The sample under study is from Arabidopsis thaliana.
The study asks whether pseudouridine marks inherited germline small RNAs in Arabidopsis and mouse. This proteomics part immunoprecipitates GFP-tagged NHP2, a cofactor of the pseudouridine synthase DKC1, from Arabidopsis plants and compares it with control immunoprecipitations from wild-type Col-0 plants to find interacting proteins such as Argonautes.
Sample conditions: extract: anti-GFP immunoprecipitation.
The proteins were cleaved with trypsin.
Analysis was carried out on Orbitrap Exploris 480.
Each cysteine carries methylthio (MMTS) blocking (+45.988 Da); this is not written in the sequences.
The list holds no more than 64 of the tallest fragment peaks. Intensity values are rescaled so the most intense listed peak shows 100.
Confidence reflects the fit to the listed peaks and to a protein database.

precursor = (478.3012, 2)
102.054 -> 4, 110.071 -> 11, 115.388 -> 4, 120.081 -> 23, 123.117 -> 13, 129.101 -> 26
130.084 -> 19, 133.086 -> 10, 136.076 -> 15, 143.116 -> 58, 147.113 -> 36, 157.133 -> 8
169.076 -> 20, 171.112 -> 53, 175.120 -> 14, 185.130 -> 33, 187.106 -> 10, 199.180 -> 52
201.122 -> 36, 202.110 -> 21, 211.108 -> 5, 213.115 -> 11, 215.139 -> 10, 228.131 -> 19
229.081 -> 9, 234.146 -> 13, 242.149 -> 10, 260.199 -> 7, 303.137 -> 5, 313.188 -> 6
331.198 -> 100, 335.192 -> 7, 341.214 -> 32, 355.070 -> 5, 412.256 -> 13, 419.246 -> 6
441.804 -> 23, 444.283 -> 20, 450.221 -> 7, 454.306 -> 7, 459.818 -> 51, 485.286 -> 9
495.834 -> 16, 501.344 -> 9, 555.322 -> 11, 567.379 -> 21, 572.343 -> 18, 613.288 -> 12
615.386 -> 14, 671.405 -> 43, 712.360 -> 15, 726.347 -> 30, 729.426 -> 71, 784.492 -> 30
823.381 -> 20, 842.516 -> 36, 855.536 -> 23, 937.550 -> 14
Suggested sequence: ILNNLQLK, 0.95
Chemical formula: C43H78N12O12
Backbone bonds with an ion: 6 of 7
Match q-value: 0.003
Source protein: Large ribosomal subunit protein uL30z (RPL7A, Q9SAI5)
Residues: 106-113
Observed mass: 954.588 Da
Order not fixed by the main ion series: L5-Q6
Matched peaks: y1-NH3 (130.08), y1 (147.11), a2 (199.18), y2 (260.20), b3 (341.21), y4 (501.34), y5 (615.39), y6 (729.43), y7 (842.52)
Apparently also in the isolation window: VALVQIPSK, charge 2, m/z 477.80; its peaks: b2 (171.11), y2 (234.15), y3 (331.20), y4 (444.28), y5 (572.34), y7 (784.49), y8 (855.54)